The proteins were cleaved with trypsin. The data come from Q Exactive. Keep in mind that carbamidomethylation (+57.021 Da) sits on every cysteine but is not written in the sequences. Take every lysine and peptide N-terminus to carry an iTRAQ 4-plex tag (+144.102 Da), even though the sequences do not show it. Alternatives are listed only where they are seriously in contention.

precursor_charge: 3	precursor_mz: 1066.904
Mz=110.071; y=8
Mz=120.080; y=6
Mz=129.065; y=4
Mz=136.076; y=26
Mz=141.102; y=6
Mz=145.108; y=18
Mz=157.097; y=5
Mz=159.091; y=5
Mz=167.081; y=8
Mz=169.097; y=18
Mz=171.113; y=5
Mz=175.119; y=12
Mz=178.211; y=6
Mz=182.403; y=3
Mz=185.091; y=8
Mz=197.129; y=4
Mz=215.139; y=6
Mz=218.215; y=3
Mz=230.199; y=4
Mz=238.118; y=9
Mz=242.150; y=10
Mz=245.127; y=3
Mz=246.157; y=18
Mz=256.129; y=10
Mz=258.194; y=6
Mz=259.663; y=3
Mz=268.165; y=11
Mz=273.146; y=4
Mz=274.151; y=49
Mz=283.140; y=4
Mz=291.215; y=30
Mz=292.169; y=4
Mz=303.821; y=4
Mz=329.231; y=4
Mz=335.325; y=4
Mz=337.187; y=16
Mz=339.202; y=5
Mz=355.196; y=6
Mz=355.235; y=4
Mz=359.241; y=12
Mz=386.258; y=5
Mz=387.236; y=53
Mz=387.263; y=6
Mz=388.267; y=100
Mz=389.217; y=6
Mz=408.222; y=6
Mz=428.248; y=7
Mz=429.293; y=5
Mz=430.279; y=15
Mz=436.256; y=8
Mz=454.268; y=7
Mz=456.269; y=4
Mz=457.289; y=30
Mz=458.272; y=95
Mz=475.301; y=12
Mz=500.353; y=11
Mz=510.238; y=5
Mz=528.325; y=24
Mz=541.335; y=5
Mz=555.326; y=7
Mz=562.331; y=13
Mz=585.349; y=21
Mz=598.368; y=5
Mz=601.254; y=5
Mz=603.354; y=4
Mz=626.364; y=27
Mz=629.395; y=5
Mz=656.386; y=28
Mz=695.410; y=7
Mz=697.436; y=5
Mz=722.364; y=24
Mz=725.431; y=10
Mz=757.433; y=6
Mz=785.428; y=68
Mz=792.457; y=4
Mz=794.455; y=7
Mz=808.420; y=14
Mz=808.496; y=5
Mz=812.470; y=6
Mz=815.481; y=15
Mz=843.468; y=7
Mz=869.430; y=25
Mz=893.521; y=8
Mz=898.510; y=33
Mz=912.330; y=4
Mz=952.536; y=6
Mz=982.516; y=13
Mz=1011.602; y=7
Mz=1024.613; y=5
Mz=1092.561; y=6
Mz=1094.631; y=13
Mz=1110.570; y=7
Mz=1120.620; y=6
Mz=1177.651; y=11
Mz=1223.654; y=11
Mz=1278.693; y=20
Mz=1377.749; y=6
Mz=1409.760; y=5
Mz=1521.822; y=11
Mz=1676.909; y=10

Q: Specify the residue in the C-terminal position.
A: The residue is arginine (R).

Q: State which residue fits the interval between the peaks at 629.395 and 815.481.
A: The two peaks differ by 186.086; this matches tryptophan (W), residue mass 186.079.

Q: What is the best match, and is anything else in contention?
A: LAQAGAEILTYPSAFGSVTGPAHWEVLLR
Confidence in the match: 0.99

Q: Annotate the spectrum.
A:
110.071,immonium H
120.080,immonium F
136.076,immonium Y
145.108,cleaved tag
159.091,immonium W
175.119,y1
230.199,a1
238.118,int. PSA-H2O
256.129,int. PSA
258.194,b1
329.231,b2
355.196,int. VTGP
429.293,a3
457.289,b3
500.353,y4
528.325,b4
585.349,b5
629.395,y5
656.386,b6
757.433,a7
785.428,b7
815.481,y6
898.510,b8
952.536,y7
1011.602,b9
1094.631,b10-H2O
1120.620,y9
1177.651,y10
1278.693,y11
1377.749,y12
1521.822,y14

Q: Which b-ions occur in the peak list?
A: b1, b2, b3, b4, b5, b6, b7, b8 and b9.

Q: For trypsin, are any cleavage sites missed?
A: There are none.

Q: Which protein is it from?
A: Deaminated glutathione amidase (Nit1, Q8VDK1), residues 211 to 239.